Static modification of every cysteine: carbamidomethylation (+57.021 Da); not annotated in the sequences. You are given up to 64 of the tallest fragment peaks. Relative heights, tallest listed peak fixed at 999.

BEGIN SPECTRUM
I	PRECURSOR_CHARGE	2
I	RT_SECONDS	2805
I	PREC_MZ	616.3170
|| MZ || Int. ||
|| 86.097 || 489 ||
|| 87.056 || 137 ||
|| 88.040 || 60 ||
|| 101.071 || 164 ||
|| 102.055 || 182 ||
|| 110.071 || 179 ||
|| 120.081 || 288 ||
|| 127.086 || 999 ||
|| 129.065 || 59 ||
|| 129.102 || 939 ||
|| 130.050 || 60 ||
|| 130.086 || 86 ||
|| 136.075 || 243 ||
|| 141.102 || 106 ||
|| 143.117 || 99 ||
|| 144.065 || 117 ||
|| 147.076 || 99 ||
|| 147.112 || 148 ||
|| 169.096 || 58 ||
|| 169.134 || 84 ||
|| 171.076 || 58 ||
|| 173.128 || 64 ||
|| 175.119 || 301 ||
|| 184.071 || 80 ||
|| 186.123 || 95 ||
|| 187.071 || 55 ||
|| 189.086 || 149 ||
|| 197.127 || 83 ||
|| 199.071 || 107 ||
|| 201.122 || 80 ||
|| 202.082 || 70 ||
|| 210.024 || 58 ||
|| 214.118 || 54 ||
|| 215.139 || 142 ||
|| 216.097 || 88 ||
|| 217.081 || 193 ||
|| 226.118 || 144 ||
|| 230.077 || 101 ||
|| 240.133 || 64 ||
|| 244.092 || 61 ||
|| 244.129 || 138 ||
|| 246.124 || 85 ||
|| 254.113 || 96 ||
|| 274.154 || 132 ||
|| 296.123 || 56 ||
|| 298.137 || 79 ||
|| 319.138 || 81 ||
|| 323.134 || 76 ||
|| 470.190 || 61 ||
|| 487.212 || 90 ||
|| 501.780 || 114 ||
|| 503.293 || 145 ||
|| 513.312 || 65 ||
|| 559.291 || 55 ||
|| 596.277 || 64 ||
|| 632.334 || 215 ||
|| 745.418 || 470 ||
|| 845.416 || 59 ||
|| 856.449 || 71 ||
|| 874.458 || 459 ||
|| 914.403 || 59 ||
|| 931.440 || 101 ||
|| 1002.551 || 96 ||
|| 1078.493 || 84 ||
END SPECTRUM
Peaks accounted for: 175.119 -> y1 +R | 503.293 -> y4 +NTI | 632.334 -> y5 +E | 745.418 -> y6 +L | 874.458 -> y7 +E | 1002.551 -> y8 +K | 501.780 -> y8^2 | 559.291 -> y9^2 +D | 230.077 -> b2 +ND | 487.212 -> b4 +KE | 856.449 -> y7-H2O | 470.190 -> b4-NH3 | 87.056 -> a1 | 202.082 -> a2 | 86.097 -> imm. L/I | 88.040 -> imm. D | 102.055 -> imm. E
Call: NDKELENTIR
Chance of being right: 0.99
Lower-ranked matches: none
Mods: none
Theoretical neutral mass: 1230.6204 Da
Mass error: -0.8 ppm
Share of listed intensity explained: 32%
Protein match: Titin isoform X1 (ttn.1, A0AC58GHJ4)
Residues: 18006-18015
Organism: Danio rerio
Observed mass: 1230.619 Da

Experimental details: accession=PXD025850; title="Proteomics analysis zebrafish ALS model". Organism of origin: Danio rerio. Proteins were subjected to digestion with trypsin. Recorded on Q Exactive.